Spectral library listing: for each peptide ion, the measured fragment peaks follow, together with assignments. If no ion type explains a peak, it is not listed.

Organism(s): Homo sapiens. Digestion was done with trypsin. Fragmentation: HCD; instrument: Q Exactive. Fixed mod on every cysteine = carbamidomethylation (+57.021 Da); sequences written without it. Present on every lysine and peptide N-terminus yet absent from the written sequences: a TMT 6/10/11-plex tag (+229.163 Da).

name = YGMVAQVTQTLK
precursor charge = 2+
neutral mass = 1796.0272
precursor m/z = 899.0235
mz:101.071 int:606 [Imm-Q]
mz:136.076 int:1886 [Imm-Y]
mz:200.104 int:253 [int. AQ]
mz:212.103 int:285 [int. TQ-H2O]
mz:230.114 int:242 [int. TQ]
mz:230.171 int:10000 [whole tag]
mz:299.171 int:281 [int. VAQ]
mz:365.240 int:1166 [a1]
mz:376.276 int:4602 [y1]
mz:393.234 int:1697 [b1]
mz:450.256 int:2008 [b2]
mz:489.360 int:1514 [y2]
mz:553.302 int:1412 [a3]
mz:581.297 int:3776 [b3]
mz:590.410 int:1707 [y3]
mz:652.369 int:908 [a4]
mz:680.365 int:2943 [b4]
mz:700.452 int:237 [y4-H2O]
mz:701.446 int:392 [y4-NH3]
mz:718.468 int:840 [y4]
mz:751.402 int:2230 [b5]
mz:819.517 int:2091 [y5]
mz:851.467 int:675 [a6]
mz:879.461 int:2879 [b6]
mz:890.513 int:662 [prec-NH3++]
mz:918.584 int:931 [y6]
mz:950.532 int:319 [a7]
mz:978.530 int:1498 [b7]
mz:1029.615 int:258 [y7-NH3]
mz:1046.642 int:726 [y7]
mz:1061.561 int:244 [b8-H2O]
mz:1079.572 int:719 [b8]
mz:1117.682 int:1234 [y8]
mz:1207.635 int:455 [b9]
mz:1216.750 int:505 [y9]
mz:1308.686 int:387 [b10]
mz:1404.802 int:625 [y11]
END
Confidence: 0.99

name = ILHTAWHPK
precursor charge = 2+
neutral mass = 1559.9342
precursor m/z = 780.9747
mz:110.072 int:2309 [Imm-H]
mz:230.170 int:10000 [whole tag]
mz:315.259 int:1655 [a1]
mz:343.255 int:2812 [b1]
mz:376.277 int:2107 [y1]
mz:456.337 int:1627 [b2]
mz:473.329 int:9338 [y2]
mz:592.380 int:385 [y3-H2O]
mz:593.394 int:612 [b3]
mz:610.386 int:513 [y3]
mz:694.439 int:1325 [b4]
mz:765.480 int:1865 [b5]
mz:772.451 int:604 [prec-NH3++]
mz:796.466 int:650 [y4]
mz:951.538 int:574 [y6-NH3]
mz:1088.618 int:1228 [b7]
mz:1105.590 int:316 [y7]
END
Confidence: 0.99

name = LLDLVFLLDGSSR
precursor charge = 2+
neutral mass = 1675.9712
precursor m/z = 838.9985
mz:120.081 int:4808 [Imm-F]
mz:158.093 int:611 [y1-NH3]
mz:175.119 int:1625 [y1]
mz:230.171 int:10000 [whole tag]
mz:245.126 int:531 [y2-NH3]
mz:315.260 int:1752 [a1]
mz:343.255 int:2886 [b1]
mz:388.197 int:421 [y4-H2O]
mz:406.205 int:7087 [y4]
mz:456.341 int:1000 [b2]
mz:571.367 int:4587 [b3]
mz:684.452 int:2089 [b4]
mz:747.405 int:433 [y7]
mz:783.520 int:2174 [b5]
mz:830.481 int:463 [prec-NH3++]
mz:894.466 int:828 [y8]
mz:930.591 int:1521 [b6]
mz:993.543 int:672 [y9]
mz:1043.673 int:573 [b7]
mz:1106.626 int:1868 [y10]
mz:1221.646 int:760 [y11]
mz:1271.765 int:449 [b9]
mz:1334.729 int:907 [y12]
END
Confidence: 0.99